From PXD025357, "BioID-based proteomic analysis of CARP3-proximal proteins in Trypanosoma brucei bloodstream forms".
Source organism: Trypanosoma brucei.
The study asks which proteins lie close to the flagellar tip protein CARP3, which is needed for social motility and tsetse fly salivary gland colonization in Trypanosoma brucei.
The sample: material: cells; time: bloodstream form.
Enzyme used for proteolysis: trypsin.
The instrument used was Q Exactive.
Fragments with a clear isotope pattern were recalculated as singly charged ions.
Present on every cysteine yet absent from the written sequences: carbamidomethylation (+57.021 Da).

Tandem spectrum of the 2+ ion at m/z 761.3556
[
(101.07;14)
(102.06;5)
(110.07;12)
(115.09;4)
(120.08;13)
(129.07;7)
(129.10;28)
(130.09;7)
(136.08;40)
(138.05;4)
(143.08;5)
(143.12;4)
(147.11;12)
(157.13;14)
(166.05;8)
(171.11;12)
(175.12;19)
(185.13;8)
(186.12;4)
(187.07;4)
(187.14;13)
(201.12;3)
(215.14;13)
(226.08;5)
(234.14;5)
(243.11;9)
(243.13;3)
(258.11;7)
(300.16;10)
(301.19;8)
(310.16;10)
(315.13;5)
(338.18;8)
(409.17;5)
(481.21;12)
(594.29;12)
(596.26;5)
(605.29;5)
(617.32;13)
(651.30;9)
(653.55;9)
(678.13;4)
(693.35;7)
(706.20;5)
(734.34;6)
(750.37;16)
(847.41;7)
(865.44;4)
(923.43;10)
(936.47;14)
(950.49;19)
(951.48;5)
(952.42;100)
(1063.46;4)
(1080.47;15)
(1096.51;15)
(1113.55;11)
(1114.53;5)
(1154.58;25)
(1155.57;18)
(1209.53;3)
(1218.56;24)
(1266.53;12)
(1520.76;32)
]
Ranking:
1) AALGEQPCVEEYR	99%
Mods: only the fixed ones | Calculated mass: 1520.6929 Da | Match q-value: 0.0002 | Order not fixed by the main ion series: P7-V9
Annotated peaks:
[
(101.07;14) (immonium Q)
(102.06;5) (immonium E)
(110.07;12) (unassigned)
(115.09;4) (a2)
(120.08;13) (unassigned)
(129.07;7) (unassigned)
(129.10;28) (unassigned)
(130.09;7) (unassigned)
(136.08;40) (immonium Y)
(138.05;4) (unassigned)
(143.08;5) (b2)
(143.12;4) (unassigned)
(147.11;12) (unassigned)
(157.13;14) (unassigned)
(166.05;8) (unassigned)
(171.11;12) (unassigned)
(175.12;19) (y1)
(185.13;8) (unassigned)
(186.12;4) (unassigned)
(187.07;4) (unassigned)
(187.14;13) (unassigned)
(201.12;3) (unassigned)
(215.14;13) (unassigned)
(226.08;5) (unassigned)
(234.14;5) (unassigned)
(243.11;9) (unassigned)
(243.13;3) (unassigned)
(258.11;7) (unassigned)
(300.16;10) (LGE internal)
(301.19;8) (unassigned)
(310.16;10) (unassigned)
(315.13;5) (GEQ internal)
(338.18;8) (y2)
(409.17;5) (unassigned)
(481.21;12) (unassigned)
(594.29;12) (unassigned)
(596.26;5) (y4)
(605.29;5) (unassigned)
(617.32;13) (unassigned)
(651.30;9) (unassigned)
(653.55;9) (unassigned)
(678.13;4) (unassigned)
(693.35;7) (unassigned)
(706.20;5) (unassigned)
(734.34;6) (unassigned)
(750.37;16) (unassigned)
(847.41;7) (unassigned)
(865.44;4) (unassigned)
(923.43;10) (unassigned)
(936.47;14) (unassigned)
(950.49;19) (unassigned)
(951.48;5) (unassigned)
(952.42;100) (y7)
(1063.46;4) (y8-NH3)
(1080.47;15) (y8)
(1096.51;15) (unassigned)
(1113.55;11) (unassigned)
(1114.53;5) (unassigned)
(1154.58;25) (unassigned)
(1155.57;18) (unassigned)
(1209.53;3) (y9)
(1218.56;24) (unassigned)
(1266.53;12) (y10)
(1520.76;32) (unassigned)
]